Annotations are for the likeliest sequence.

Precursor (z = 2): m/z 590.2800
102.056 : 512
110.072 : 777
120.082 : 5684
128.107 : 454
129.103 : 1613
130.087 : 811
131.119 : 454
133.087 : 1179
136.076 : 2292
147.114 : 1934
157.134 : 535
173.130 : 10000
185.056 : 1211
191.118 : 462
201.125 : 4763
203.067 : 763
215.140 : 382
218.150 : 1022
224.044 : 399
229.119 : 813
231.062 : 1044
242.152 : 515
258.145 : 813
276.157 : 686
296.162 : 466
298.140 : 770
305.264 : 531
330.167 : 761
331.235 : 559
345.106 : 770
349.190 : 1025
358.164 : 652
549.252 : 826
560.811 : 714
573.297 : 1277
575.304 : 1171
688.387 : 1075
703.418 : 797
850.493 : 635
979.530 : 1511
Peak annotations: 147.11 y1 +K | 218.15 y2 +A | 331.24 y3 +L | 575.30 y5 +DE | 688.39 y6 +L | 231.06 b2 +DD | 345.11 b3 +N | 129.10 y1-H2O | 130.09 y1-NH3 | 201.13 y2-NH3 | 203.07 a2 | 358.16 internal LDE | 102.06 Imm-E | 120.08 Imm-F
Putative IDs:
#1 DDNFLDELAK: 0.99
Modifications: none
Calculated monoisotopic mass: 1178.5455 Da
Error: -0.1 ppm
Bond coverage: 7 of 9
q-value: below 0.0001
Protein match: Rifampicin phosphotransferase (rph, O34309)
Location: 552-561
Neutral mass: 1178.545 Da
Residues the ladder does not order: D6-E7

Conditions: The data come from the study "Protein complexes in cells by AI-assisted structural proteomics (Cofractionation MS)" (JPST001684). The sample was obtained from Bacillus subtilis subsp. subtilis str. 168. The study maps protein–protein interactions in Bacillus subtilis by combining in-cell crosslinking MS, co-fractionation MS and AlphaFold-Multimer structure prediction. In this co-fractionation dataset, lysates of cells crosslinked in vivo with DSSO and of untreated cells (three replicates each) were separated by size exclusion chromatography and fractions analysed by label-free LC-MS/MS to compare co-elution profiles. B. subtilis 168 cells crosslinked in cell with DSSO or untreated, lysed, native size-exclusion co-fractionation, trypsin digestion, C18 cleanup; label-free LC-MS/MS on Q Exactive HF with Ultimate 3000, 90 min gradient; MaxQuant peak lists. Peptides were produced with trypsin as the protease.